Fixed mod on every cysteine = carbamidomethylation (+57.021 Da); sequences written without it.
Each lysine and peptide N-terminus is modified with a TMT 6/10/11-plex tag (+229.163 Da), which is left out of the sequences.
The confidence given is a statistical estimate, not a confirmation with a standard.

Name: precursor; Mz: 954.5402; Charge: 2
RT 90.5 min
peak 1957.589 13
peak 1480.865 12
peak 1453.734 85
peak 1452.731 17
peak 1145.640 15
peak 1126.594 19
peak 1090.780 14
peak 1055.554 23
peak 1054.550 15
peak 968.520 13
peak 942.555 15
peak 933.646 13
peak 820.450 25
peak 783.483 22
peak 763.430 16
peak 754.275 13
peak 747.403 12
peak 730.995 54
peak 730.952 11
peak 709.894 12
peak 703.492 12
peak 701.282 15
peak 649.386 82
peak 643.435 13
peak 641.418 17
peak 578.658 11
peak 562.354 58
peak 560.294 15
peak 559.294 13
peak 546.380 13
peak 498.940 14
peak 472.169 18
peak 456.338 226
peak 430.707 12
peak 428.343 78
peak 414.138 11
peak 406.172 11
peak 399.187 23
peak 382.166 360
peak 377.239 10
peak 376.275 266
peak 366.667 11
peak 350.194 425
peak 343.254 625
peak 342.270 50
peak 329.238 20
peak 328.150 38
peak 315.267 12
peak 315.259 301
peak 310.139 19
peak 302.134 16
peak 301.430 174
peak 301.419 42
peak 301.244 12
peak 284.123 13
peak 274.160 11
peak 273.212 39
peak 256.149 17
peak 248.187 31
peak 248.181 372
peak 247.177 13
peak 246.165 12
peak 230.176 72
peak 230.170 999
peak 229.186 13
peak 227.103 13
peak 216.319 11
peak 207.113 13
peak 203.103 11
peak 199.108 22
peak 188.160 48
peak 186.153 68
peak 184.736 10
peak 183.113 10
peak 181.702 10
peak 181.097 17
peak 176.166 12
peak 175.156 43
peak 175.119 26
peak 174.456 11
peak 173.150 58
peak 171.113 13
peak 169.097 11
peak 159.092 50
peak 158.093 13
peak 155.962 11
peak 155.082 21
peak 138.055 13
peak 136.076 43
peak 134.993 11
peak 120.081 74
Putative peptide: LLPTEASFGNSWK
ID confidence: confident
Modifications: only the fixed ones
Molecular formula: C83[13C]8H140N18[15N]2O24
Monoisotopic mass: 1907.0558 Da
Precursor mass error: +5.2 ppm
Intensity explained: 53%
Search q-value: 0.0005
From protein: Kielin/chordin-like protein (Kcp, Q3U492)
Location: 1364-1376
Observed mass: 1907.066 Da
Residues the ladder does not order: P3-E5, S7-F8
Annotated peaks:
m/z 376.275: y1
m/z 562.354: y2
m/z 649.386: y3
m/z 763.430: y4
m/z 820.450: y5
m/z 1054.550: y7
m/z 1452.731: y11
m/z 343.254: b1
m/z 456.338: b2
m/z 783.483: b5
m/z 1145.640: b9
m/z 315.259: a1
m/z 428.343: a2
m/z 284.123: internal TEA-H2O
m/z 302.134: internal TEA
m/z 310.139: internal PTE-H2O
m/z 328.150: internal PTE
m/z 399.187: internal PTEA
m/z 406.172: internal SFGN
m/z 120.081: F immonium
m/z 159.092: W immonium
m/z 230.170: whole tag

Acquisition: The specimen is from Mus musculus. Sample details: run type: fraction series; material: hippocampus; time: 12 months of age; extract: RIPA-insoluble fraction (8 M urea, 2% SDS); tmt mix: wild type and N40K transgenic; fraction: 29. The protease used was trypsin. Instrument: Q Exactive HF; fragmentation: HCD.